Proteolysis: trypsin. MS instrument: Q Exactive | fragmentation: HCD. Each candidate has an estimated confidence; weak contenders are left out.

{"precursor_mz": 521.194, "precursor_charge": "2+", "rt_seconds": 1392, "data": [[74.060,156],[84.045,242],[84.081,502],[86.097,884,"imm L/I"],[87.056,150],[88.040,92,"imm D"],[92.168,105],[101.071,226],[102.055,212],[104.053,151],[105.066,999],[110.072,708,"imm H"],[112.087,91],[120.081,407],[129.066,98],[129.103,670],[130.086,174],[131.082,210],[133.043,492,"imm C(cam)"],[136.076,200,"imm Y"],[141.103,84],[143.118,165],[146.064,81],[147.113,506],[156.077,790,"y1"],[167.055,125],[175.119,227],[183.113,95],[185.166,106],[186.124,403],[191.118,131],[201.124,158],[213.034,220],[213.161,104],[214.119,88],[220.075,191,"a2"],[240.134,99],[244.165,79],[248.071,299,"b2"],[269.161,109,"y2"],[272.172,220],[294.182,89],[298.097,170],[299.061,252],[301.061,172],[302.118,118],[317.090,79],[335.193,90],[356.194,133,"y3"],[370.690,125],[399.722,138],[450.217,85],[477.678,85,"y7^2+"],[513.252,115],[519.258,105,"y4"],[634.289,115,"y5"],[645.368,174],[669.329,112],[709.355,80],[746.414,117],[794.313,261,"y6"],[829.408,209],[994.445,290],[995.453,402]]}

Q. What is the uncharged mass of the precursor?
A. 1040.373 Da, obtained as 2 × (m/z − 1.00728).

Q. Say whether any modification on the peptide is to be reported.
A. Yes, record carbamidomethylation on C2 and carbamidomethylation on C3.

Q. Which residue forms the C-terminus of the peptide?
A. H (histidine).

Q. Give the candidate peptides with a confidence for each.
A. SC[Carbamidomethyl]C[Carbamidomethyl]DYSLH (prob. 99%)

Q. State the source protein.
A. Dihydropyrimidinase-related protein 1 (Crmp1, P97427), residues 131 to 138; number of other genes with the same peptide: 1.

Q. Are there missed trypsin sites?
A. No missed cleavages.